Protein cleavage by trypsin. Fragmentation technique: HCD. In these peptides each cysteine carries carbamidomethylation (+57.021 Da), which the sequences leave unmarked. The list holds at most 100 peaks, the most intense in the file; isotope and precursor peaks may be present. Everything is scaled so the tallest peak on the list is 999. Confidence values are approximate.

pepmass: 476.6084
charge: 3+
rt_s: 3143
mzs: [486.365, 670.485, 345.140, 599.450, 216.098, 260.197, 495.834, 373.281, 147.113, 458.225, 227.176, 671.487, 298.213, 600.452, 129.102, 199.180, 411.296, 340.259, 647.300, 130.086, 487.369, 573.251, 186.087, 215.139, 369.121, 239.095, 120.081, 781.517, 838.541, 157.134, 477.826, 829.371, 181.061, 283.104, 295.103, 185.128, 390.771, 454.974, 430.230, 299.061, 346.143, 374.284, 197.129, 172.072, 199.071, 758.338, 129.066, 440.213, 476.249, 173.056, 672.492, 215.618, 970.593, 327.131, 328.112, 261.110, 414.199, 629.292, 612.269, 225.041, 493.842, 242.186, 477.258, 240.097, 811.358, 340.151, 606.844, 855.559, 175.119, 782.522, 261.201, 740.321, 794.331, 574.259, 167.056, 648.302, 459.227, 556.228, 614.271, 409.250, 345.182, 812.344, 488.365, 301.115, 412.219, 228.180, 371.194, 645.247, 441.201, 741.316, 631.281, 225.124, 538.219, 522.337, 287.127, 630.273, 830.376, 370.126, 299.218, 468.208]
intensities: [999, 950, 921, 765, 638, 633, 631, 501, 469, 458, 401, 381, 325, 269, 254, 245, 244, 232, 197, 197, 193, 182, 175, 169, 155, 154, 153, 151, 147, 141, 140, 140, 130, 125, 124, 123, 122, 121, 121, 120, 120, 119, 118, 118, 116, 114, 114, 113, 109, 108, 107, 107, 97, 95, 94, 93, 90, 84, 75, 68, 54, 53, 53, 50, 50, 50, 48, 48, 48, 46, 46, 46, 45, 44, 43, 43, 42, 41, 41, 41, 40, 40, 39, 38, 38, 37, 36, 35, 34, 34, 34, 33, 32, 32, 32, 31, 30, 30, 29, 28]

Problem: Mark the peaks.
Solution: y1 = 147.113, y2 = 260.197, y3 = 373.281, y4 = 486.365, y5 = 599.450, y6 = 670.485, y8 = 855.559, y9 = 970.593, b2 = 216.098, b3 = 345.140, b4 = 458.225, b5 = 573.251, b6 = 630.273, b7 = 758.338, b8 = 829.371, y1-H2O = 129.102, y1-NH3 = 130.086, y2-H2O = 242.186, y7-NH3 = 781.517, y8-NH3 = 838.541, b2-NH3 = 199.071, b3-H2O = 327.131, b3-NH3 = 328.112, b4-H2O = 440.213, b4-NH3 = 441.201, b5-NH3 = 556.228, b7-H2O = 740.321, b8-H2O = 811.358, b8-NH3 = 812.344, a4 = 430.230, internal-AL-CO = 157.134, internal-DG = 173.056, internal-AL = 185.128, internal-GQ = 186.087, internal-LL-CO = 199.180, internal-LL = 227.176, internal-ALL = 298.213, internal-DGQ = 301.115, internal-LLL = 340.259, internal-QEI = 371.194, internal-ALLL = 411.296, internal-IDGQ = 414.199, internal-LL M+1 = 228.180, y2 M+1 = 261.201, internal-ALL M+1 = 299.218, b3 M+1 = 346.143, y3 M+1 = 374.284, b4 M+1 = 459.227, y4 M+1 = 487.369, b5 M+1 = 574.259, y5 M+1 = 600.452, y6 M+1 = 671.487, y6 M+2 = 672.492, y7-NH3 M+1 = 782.522, b8 M+1 = 830.376

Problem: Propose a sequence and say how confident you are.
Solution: SQEIDGQALLLLK - 99%

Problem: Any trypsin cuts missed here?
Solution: No.

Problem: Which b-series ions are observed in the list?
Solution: b2, b3, b4, b5, b6, b7 and b8.